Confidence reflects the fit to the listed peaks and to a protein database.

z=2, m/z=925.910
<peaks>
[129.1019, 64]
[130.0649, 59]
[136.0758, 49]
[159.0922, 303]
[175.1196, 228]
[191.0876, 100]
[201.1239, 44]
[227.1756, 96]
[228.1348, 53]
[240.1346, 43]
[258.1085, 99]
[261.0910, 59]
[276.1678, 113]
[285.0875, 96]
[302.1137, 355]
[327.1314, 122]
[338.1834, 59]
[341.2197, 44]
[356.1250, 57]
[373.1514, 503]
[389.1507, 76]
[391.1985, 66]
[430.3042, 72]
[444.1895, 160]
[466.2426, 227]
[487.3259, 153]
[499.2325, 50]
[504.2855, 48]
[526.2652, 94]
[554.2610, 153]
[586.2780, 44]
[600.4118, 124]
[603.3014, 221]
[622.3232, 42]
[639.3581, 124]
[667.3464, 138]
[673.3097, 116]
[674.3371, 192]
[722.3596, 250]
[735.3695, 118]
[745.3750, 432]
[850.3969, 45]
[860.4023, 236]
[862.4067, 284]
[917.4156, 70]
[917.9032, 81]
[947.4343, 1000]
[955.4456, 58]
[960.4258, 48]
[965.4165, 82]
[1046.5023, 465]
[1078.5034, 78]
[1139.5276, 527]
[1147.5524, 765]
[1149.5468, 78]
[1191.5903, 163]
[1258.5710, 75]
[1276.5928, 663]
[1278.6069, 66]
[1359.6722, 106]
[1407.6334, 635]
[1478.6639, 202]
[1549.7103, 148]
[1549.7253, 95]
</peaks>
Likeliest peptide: WDAAMETVSDAAHGAYR (prob. 0.99)
Calculated monoisotopic mass: 1849.8053 Da
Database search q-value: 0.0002
Protein's organism: Streptomyces rimosus
Residues the ladder does not order: W1-D2, G14-A15
Peak labels: 136.0758 immonium Y; 159.0922 immonium W; 175.1196 y1; 201.1239 internal-TV; 258.1085 internal-DAA; 261.0910 internal-ME; 302.1137 b2; 338.1834 y2; 373.1514 b3; 389.1507 internal-DAAM; 444.1895 b4; 466.2426 y4; 586.2780 y5-NH3; 603.3014 y5; 674.3371 y6; 745.3750 y7; 860.4023 y8; 947.4343 y9; 1046.5023 y10; 1147.5524 y11; 1276.5928 y12; 1407.6334 y13; 1478.6639 y14; 1549.7103 y15

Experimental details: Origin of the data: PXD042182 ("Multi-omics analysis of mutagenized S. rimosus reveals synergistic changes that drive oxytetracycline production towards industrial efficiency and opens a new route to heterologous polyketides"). Sampled organism(s): Streptomyces rimosus subsp. rimosus. Recorded for this sample: material: cells. Proteins were subjected to digestion with trypsin. The spectra were recorded on Q Exactive HF. Peaks come from MaxQuant's processed lists, in which most multiply charged fragments are given as 1+.